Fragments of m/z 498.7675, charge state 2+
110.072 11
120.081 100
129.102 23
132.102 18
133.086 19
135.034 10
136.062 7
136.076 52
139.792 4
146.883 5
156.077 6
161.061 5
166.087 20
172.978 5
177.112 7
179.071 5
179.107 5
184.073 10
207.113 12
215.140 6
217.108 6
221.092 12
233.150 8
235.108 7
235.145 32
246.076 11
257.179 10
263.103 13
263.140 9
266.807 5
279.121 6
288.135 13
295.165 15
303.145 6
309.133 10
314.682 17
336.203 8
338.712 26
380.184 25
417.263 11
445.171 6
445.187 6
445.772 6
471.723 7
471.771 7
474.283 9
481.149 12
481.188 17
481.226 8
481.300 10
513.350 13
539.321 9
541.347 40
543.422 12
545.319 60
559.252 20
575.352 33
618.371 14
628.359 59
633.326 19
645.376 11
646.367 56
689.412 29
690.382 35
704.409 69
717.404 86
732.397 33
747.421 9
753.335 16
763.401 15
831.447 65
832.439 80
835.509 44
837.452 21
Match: RFIGATANF, 0.99
Elemental formula: C46H69N13O12; Calculated mass: 995.5189 Da; Precursor error: +1.6 ppm; Intensity explained: 36%; Bond coverage: 6 of 8; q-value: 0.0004; From protein: Ribonuclease H2 subunit C (RNASEH2C, Q8TDP1); Location: 118-126; Taxon: Homo sapiens; Neutral mass: 995.520 Da
Assignments:
- Imm-F, 120.081
- b7, 717.404
- b8, 831.447
- b5, 545.319
- b6-H2O, 628.359
- b6, 646.367
- a7, 689.412
- y1, 166.087
- b6-H2O^2+, 314.682
- a6, 618.371
- y2-NH3, 263.103
- b3, 417.263
- b4, 474.283

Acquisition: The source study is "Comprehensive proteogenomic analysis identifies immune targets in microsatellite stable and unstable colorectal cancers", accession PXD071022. Sample organism: Homo sapiens. Recorded for this sample: material: primary tumor tissue (colon); clinical group: mucinous adenocarcinoma; extract: HLA class I peptides (W6/32 immunoprecipitation). No digest: the peptides were measured without adding a protease. The mass spectrometer used for acquisition was Orbitrap Ascend.